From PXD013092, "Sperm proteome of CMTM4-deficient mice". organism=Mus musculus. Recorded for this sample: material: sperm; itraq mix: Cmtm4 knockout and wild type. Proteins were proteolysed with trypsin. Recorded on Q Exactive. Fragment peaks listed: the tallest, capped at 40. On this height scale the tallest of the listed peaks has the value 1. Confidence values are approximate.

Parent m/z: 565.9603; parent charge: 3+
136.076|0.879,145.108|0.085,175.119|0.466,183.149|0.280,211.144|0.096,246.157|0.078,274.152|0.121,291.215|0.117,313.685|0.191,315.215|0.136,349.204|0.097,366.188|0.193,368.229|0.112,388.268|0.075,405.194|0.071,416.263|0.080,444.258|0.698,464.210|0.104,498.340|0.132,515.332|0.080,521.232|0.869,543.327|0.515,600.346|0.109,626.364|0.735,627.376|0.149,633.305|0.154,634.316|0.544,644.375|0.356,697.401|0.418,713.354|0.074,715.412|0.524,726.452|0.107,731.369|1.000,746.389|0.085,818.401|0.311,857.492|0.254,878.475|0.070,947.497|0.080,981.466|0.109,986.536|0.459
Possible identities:
* (itraq4)-GLEVTAYSPLGSSDR, probability 0.99
Calculated monoisotopic mass: 1694.8597 Da | Mass error: -0.4 ppm | Intensity explained: 79% | Cleavages seen: 11 of 14 | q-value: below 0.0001 | Protein match: Aldo-keto reductase family 1 member A1 (Akr1a1, Q9JII6) | Protein positions: 204-218 | Species: Mus musculus | Precursor neutral mass: 1694.859 Da | Residues the ladder does not order: G1-L2, S12-D14
Matched peaks: 731.369 [y7]; 136.076 [imm. Y]; 521.232 [y5]; 626.364 [b5-H2O]; 444.258 [b3]; 634.316 [y6]; 715.412 [b6]; 543.327 [b4]; 175.119 [y1]; 697.401 [b6-H2O]; 644.375 [b5]; 818.401 [y8]; 183.149 [int. PL-CO]; 366.188 [y7^2+]; 315.215 [b2]; 981.466 [y9]; 464.210 [y4]; 211.144 [int. PL]; 145.108 [tag ion]; 416.263 [a3]; 515.332 [a4]; 947.497 [b8-H2O]; 713.354 [y7-H2O]; 878.475 [b7]